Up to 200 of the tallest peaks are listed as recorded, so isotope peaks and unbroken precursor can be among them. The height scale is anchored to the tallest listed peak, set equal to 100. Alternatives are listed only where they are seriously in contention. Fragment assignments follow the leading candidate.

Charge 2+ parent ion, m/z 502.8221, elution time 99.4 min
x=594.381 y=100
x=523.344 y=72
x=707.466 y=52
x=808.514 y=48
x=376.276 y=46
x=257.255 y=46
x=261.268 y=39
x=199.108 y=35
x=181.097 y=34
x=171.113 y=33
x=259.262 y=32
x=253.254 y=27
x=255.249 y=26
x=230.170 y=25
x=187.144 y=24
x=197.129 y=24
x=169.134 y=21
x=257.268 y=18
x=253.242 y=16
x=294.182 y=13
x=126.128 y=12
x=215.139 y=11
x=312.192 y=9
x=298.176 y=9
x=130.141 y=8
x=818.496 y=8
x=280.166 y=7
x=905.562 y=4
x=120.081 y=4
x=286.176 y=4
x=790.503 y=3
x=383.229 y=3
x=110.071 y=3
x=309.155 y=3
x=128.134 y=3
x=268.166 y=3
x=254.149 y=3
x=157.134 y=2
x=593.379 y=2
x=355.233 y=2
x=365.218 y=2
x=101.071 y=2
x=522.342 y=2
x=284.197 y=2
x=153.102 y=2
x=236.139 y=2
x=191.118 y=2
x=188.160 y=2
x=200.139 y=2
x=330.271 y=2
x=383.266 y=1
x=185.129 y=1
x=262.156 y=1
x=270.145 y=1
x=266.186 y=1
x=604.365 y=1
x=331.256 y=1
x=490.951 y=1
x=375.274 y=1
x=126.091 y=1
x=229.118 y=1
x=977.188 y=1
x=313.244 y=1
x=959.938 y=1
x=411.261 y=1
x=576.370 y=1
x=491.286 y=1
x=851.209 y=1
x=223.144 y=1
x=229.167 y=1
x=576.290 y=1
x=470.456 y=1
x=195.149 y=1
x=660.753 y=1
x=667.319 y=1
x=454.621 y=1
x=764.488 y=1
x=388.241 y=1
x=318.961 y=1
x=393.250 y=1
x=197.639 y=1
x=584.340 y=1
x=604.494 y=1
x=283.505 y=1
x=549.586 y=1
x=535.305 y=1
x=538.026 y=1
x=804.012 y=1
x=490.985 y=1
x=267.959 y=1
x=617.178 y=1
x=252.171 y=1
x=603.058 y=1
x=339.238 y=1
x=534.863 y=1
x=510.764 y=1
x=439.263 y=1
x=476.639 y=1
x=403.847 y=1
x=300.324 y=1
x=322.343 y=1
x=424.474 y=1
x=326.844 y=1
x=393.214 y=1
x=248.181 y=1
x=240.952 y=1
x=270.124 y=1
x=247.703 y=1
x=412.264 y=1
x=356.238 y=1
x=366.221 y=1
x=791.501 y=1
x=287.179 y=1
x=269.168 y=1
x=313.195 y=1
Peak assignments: y1 (376.276), y2 (523.344), y3 (594.381), y4 (707.466), y5 (808.514), y6 (905.562), b2 (197.129), b3 (298.176), b4 (411.261), y3-H2O (576.370), y5-H2O (790.503), b3-H2O (280.166), b4-H2O (393.250), a2 (169.134), a4 (383.266), internal LA-CO (157.134), internal PT-CO (171.113), internal PT-H2O (181.097), internal LA (185.129), internal TL-CO (187.144), internal PT (199.108), internal TL (215.139), internal TLA-H2O (268.166), internal TLA (286.176), internal PTL-H2O (294.182), internal PTL (312.192), internal PTLA (383.229), imm(F) (120.081), tag ion (230.170), reporter ion (126.128), reporter ion (128.134), reporter ion (130.141), internal TLA-H2O 13C (269.168), internal TLA 13C (287.179), internal PTL 13C (313.195), b4 13C (412.264), y5-H2O 13C (791.501)
Best hit: VPTLAFK(tmt), 0.99
Molecular formula: C46[13C]4H82N9[15N]O11; Mass error: +2.7 ppm; Bonds covered: 6 of 6; Protein match: Transgelin (MGAL_10B074503, A0A8B6CWL2); Organism: Mytilus galloprovincialis

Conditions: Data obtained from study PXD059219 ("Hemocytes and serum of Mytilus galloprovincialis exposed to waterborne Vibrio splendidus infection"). Taxonomy: Mytilus galloprovincialis. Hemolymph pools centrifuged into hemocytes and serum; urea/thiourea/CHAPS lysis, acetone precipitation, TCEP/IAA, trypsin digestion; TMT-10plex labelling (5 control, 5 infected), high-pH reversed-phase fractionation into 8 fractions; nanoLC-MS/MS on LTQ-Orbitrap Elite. The proteins had been digested by trypsin. Instrument = LTQ Orbitrap Elite.